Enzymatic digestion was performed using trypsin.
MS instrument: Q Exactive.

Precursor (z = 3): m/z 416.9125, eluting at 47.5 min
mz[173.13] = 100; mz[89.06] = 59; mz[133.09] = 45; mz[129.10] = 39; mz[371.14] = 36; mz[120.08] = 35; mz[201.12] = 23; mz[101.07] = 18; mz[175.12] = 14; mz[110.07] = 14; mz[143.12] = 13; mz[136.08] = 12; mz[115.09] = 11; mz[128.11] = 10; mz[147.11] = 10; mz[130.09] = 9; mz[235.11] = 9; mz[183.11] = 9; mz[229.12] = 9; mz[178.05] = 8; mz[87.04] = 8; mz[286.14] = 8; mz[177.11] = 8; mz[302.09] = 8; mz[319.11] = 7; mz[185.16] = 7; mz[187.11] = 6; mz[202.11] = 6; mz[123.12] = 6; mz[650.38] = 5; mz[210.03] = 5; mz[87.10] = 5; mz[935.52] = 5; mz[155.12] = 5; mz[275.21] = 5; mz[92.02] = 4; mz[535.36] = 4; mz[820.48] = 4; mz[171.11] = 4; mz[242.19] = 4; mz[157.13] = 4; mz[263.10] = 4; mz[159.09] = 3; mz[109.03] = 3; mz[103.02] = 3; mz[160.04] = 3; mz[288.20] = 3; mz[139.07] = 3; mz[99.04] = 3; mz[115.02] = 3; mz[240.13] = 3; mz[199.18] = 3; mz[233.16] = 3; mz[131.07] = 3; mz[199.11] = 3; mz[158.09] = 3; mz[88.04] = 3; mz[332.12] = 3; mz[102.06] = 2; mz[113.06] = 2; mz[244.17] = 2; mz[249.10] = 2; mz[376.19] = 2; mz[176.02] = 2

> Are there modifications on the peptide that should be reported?
Negative.

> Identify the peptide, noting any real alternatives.
TVIDGLDFLKK (high, 99%)

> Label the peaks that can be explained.
147.11: y1+, 275.21: y2+, 535.36: y4+, 650.38: y5+, 935.52: y8+, 201.12: b2+, 129.10: y1-H2O+, 130.09: y1-NH3+, 183.11: b2-H2O+, 173.13: a2+, 286.14: int IDG, 376.19: int LDF, 88.04: imm. D, 120.08: imm. F

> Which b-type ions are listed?
b2.

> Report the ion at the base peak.
m/z 173.13 is a2+: the first 2 residues (TV), charge 1+, minus CO.

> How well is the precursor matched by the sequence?
The m/z should be 416.9115 in theory, so the error is +2.5 ppm.